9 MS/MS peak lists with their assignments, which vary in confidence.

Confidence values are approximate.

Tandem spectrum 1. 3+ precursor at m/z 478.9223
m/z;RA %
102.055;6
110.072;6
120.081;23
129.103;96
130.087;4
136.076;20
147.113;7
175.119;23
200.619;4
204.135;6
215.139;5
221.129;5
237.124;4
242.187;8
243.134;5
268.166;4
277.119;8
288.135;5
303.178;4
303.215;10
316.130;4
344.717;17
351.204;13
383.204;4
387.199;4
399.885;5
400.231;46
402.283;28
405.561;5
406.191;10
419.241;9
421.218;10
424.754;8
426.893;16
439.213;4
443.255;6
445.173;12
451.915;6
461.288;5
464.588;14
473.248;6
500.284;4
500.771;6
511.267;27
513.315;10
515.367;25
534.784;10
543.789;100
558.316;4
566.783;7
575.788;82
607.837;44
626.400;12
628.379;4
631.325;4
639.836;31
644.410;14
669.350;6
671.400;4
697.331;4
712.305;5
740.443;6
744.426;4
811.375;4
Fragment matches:
y1 +R 175.119
y3 +PF 419.241
y5²⁺ +LR 344.717
y8²⁺ +GM(ox)E 511.267
y9²⁺ +E 575.788
y10²⁺ +K 639.836
y10³⁺ 426.893
y4-NH3 558.316
y5-NH3 671.400
y6-H2O²⁺ 400.231
y9-CH4SO²⁺ 543.789
y9-H2O²⁺ 566.783
y10-CH4SO²⁺ 607.837
y10-NH3²⁺ 631.325
immonium E 102.055
immonium F 120.081
Top candidate: (ac)-LKEGM(ox)ELRPFR with an M+1 precursor, 0.99
PTMs: acetylation on the N-terminus and oxidation on M5
Order not fixed by the main ion series: G4-E6, L7-R8, P9-F10

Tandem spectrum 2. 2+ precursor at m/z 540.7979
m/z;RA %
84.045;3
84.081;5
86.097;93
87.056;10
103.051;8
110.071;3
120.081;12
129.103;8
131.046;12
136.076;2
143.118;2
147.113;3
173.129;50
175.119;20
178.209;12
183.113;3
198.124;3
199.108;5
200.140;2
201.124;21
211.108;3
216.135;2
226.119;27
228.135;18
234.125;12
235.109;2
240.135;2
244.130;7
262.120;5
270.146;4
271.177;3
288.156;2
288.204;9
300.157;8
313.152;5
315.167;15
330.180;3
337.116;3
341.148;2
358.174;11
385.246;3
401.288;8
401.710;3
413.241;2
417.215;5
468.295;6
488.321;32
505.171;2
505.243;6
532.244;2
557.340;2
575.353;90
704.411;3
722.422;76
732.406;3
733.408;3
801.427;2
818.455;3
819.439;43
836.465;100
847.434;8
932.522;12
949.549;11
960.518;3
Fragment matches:
y1 +R 175.119
y2 +L 288.204
y3 +L 401.288
y4 +S 488.321
y5 +S 575.353
y6 +F 722.422
y7 +N 836.465
y8 +L 949.549
y2-NH3 271.177
y5-H2O 557.340
y6-H2O 704.411
y7-H2O 818.455
y7-NH3 819.439
y8-NH3 932.522
internal SL-CO 173.129
internal SL-H2O 183.113
internal LN-CO 200.140
internal SL 201.124
internal LN 228.135
internal NF-CO 234.125
internal FS 235.109
internal NF 262.120
internal SSL-H2O 270.146
internal SSL 288.156
immonium L/I 86.097
immonium N 87.056
immonium F 120.081
Top candidate: (ac)-SLNFSSLLR with an M+2 precursor, 0.90
PTMs: acetylation on the N-terminus
Order not fixed by the main ion series: none

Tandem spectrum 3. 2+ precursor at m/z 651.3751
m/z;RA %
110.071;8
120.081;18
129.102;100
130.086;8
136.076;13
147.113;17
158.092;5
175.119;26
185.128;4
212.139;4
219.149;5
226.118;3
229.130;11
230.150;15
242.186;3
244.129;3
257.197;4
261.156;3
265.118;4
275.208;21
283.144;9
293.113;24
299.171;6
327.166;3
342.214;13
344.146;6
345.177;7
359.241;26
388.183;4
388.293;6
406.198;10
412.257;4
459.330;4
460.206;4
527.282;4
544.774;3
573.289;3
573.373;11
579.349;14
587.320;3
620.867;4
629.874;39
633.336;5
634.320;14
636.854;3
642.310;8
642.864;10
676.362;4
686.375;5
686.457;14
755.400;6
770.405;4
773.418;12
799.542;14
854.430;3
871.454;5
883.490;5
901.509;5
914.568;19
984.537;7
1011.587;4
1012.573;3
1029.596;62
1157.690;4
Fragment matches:
y1 +K 147.113
y2 +K 275.208
y3 +I 388.293
y4 +A 459.330
y5 +N 573.373
y6 +L 686.457
y7 +L 799.542
y8 +D 914.568
y9 +D 1029.596
y10 +K 1157.690
y10²⁺ 579.349
y1-H2O 129.102
y1-NH3 130.086
y2-H2O 257.197
y9-H2O 1011.587
y9-NH3 1012.573
internal LNA 299.171
internal DDL 344.146
internal LLNA 412.257
Top candidate: (ac)-TKDDLLNAIKK with an M+1 precursor, 0.99
PTMs: acetylation on the N-terminus
Order not fixed by the main ion series: none

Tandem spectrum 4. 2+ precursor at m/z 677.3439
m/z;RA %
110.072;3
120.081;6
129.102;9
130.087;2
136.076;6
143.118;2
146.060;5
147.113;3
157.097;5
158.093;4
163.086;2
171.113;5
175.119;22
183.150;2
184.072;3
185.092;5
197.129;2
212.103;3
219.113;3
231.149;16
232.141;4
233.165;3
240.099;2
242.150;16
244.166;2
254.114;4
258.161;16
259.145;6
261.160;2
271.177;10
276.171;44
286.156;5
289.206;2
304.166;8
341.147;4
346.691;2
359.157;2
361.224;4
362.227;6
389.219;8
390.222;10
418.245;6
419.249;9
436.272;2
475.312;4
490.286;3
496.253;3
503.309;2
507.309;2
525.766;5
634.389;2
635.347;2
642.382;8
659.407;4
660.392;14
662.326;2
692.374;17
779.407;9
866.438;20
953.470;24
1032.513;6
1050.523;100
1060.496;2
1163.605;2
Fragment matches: none made
Top candidate: no confident match

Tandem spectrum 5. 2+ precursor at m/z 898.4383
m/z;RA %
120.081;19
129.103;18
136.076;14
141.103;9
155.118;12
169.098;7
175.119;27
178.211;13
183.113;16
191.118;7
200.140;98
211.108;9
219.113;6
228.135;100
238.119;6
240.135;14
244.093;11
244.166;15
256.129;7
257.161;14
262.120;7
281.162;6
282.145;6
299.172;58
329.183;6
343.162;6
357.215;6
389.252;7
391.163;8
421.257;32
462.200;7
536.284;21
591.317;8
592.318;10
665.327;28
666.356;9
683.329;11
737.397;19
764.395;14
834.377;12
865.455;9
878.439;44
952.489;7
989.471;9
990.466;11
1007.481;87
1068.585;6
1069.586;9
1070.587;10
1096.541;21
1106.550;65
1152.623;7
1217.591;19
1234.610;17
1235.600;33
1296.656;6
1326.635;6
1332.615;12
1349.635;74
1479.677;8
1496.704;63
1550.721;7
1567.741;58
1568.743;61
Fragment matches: none made
Top candidate: no peptide assigned

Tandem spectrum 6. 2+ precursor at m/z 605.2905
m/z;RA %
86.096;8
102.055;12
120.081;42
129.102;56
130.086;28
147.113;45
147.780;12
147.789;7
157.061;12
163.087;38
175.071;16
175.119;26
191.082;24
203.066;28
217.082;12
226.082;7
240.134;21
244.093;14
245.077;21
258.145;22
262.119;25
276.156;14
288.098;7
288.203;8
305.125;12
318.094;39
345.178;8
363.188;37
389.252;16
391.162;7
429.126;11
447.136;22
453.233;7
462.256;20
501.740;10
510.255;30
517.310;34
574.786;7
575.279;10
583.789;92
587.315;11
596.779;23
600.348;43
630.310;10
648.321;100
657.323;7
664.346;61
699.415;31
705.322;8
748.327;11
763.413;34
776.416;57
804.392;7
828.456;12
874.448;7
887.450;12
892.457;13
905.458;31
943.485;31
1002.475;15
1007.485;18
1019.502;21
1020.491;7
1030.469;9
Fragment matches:
y1 +K 147.113
y2 +E 276.156
y3 +S 363.188
y4 +V 462.256
y6 +GE 648.321
y7 +K 776.416
y8 +E 905.458
y8²⁺ 453.233
y9 +N 1019.502
y9²⁺ 510.255
y1-H2O 129.102
y1-NH3 130.086
y2-H2O 258.145
y3-H2O 345.178
y6-H2O 630.310
y8-H2O 887.450
y9-NH3 1002.475
y9-NH3²⁺ 501.740
immonium E 102.055
immonium F 120.081
y9 iso1 1020.491
Top candidate: (ac)-FNEKGEVSEK with an M+1 precursor, 0.55; or (ac)-FN(deam)EKGEVSEK, 0.35
A deamidated peptide is hard to tell from a heavier isotope of the unmodified one.

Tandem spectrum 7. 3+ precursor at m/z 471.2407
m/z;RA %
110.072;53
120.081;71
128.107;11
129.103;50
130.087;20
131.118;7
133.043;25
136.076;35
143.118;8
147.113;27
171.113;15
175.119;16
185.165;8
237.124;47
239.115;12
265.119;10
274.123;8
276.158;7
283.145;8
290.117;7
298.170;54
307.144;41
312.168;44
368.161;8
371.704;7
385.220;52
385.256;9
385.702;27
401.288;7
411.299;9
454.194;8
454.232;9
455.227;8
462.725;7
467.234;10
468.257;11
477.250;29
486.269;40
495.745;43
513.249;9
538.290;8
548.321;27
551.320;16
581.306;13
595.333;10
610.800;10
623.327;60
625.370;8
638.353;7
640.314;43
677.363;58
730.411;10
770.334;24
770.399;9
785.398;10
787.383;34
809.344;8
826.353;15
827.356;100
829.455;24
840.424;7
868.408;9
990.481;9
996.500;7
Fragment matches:
y1 +K 147.113
y2 +C(cam) 307.144
y4 +GL 477.250
y5 +Y 640.314
y6 +F 787.383
y7²⁺ +H 462.725
y8²⁺ +T 513.249
b3 +RLD 385.220
b4 +T 486.269
b5 +H 623.327
b5²⁺ 312.168
b6 +F 770.399
b6²⁺ 385.702
b7²⁺ +Y 467.234
b8 +G 990.481
b8²⁺ 495.745
y1-H2O 129.103
y1-NH3 130.087
y2-NH3 290.117
b4-H2O 468.257
a5 595.333
internal GL-CO 143.118
internal GL 171.113
internal TH 239.115
internal LC(cam) 274.123
internal FYG 368.161
immonium H 110.072
immonium F 120.081
immonium C(cam) 133.043
immonium Y 136.076
Top candidate: RLDTHFYGLC(cam)K with an M+2 precursor, 0.99
PTMs: carbamidomethylation on C10
Order not fixed by the main ion series: R1-D3

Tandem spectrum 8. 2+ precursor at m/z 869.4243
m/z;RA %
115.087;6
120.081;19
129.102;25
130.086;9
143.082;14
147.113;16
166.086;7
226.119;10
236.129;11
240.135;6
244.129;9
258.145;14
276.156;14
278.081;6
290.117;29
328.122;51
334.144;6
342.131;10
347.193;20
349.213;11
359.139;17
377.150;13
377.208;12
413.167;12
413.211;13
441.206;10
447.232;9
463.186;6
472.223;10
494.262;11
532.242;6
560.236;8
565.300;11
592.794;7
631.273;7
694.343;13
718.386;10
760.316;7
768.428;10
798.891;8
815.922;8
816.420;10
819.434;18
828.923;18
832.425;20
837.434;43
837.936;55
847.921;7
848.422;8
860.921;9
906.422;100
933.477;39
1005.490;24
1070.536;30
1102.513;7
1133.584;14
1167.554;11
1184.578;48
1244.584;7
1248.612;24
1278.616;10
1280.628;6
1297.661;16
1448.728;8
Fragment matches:
y1 +K 147.113
y2 +E 276.156
y3 +A 347.193
y4 +F 494.262
y5 +A 565.300
y6 +E 694.343
y8 +PD 906.422
y9 +V 1005.490
y10 +K 1133.584
y11 +D 1248.612
y13 +SI 1448.728
y1-H2O 129.102
y1-NH3 130.086
y2-H2O 258.145
internal PDE 342.131
internal PDEA 413.167
internal VPDE 441.206
internal M(ox)SID 463.186
internal PDEAF 560.236
internal PDEAFA 631.273
immonium F 120.081
Top candidate: (ac)-VM(ox)SIDKVPDEAFAEK with an M+1 precursor, 0.99
PTMs: acetylation on the N-terminus and oxidation on M2
Order not fixed by the main ion series: V1-M2, S3-I4, P8-D9

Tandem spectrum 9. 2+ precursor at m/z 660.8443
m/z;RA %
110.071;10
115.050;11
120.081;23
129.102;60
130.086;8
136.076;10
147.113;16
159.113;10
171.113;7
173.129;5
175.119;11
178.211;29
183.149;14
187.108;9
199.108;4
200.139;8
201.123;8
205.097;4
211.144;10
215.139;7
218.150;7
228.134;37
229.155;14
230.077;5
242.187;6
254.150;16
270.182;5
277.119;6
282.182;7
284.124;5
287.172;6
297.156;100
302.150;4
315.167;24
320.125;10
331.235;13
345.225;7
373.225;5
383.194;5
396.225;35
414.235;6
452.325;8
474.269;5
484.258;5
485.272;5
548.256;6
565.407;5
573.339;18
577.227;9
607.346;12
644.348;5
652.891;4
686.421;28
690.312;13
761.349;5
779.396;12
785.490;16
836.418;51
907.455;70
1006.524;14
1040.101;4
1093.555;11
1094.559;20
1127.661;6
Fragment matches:
y1 +K 147.113
y2 +A 218.150
y3 +L 331.235
y5 +FE 607.346
y7 +GD 779.396
y8 +G 836.418
y9 +A 907.455
y10 +V 1006.524
y11 +S 1093.555
y1-H2O 129.102
y1-NH3 130.086
y2-H2O 200.139
y2-NH3 201.123
internal VAG 228.134
internal GGD 230.077
internal SVAG 315.167
internal GDF 320.125
immonium F 120.081
y11 iso1 1094.559
Top candidate: (ac)-ALSVAGGDFELAK with an M+1 precursor, 0.90
PTMs: acetylation on the N-terminus
Order not fixed by the main ion series: A1-L2, G7-D8, F9-E10

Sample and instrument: Species sampled: Borreliella burgdorferi. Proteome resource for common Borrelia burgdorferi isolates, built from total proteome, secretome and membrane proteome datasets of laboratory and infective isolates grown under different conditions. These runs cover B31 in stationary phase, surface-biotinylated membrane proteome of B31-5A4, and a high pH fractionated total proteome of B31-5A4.